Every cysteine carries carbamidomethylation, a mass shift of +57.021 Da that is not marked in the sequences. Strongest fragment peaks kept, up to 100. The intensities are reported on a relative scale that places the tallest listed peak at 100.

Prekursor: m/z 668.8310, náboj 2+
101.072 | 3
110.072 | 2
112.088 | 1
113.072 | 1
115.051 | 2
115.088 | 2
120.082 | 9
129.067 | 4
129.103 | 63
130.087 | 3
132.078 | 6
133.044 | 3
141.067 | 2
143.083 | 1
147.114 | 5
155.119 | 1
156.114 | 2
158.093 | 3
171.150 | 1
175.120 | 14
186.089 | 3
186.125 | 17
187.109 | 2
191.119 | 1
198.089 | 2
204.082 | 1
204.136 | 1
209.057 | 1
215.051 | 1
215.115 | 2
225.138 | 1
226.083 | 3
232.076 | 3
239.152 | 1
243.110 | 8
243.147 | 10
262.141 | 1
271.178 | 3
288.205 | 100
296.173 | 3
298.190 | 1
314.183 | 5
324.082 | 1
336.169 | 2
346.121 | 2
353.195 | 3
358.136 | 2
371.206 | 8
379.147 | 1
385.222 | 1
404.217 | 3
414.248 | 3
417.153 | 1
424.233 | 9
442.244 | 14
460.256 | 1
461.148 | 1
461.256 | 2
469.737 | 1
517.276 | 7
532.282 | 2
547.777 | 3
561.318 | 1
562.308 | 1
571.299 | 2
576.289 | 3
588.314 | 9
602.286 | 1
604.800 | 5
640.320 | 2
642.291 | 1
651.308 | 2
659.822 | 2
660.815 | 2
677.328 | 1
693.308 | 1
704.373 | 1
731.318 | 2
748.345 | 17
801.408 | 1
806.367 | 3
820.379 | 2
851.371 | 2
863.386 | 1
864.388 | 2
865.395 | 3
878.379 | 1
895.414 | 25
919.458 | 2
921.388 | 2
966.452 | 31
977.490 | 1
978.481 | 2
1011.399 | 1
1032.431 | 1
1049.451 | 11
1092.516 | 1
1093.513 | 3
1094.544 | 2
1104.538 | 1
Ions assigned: 175.120 = y(1), 288.205 = y(2), 460.256 = y(4), 517.276 = y(5), 588.314 = y(6), 748.345 = y(7), 895.414 = y(8), 966.452 = y(9), 1094.544 = y(10), 547.777 = y(10)++, 576.289 = y(11)++, 604.800 = y(12)++, 640.320 = y(13)++, 129.067 = b(2), 186.089 = b(3), 243.110 = b(4), 371.206 = b(5), 442.244 = b(6), 820.379 = b(9), 1049.451 = b(12), 271.178 = y(2)-NH3, 385.222 = y(3)-H2O, 731.318 = y(7)-NH3, 353.195 = b(5)-H2O, 424.233 = b(6)-H2O, 571.299 = b(7)-H2O, 1032.431 = b(12)-NH3, 101.072 = a(2), 158.093 = a(3), 215.115 = a(4), 414.248 = a(6), 659.822 = prec-H2O++, 115.051 = GG internal, 186.125 = GK internal, 204.082 = CA-CO internal, 232.076 = CA internal, 243.147 = GGK internal, 314.183 = AGGK internal, 346.121 = CAGG internal, 379.147 = AFC internal, 112.088 = imm R-NH3, 120.082 = imm F, 133.044 = imm C(cam)
Best candidate: GAGGKAFCAGGDIR
Match probability: 0.99
Modifications: only the fixed ones; Formula: C55H89N19O18S; Theoretical neutral mass: 1335.6354 Da; Precursor mass error: +9.0 ppm; Bond coverage: 12 of 13; From protein: 3-hydroxyisobutyryl-CoA hydrolase, mitochondrial (HIBCH, Q6NVY1); Organism: Homo sapiens; Order not fixed by the main ion series: G11-D12

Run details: Source species: Homo sapiens. Peptides were generated by digestion with trypsin. The peptide ions were fragmented by HCD.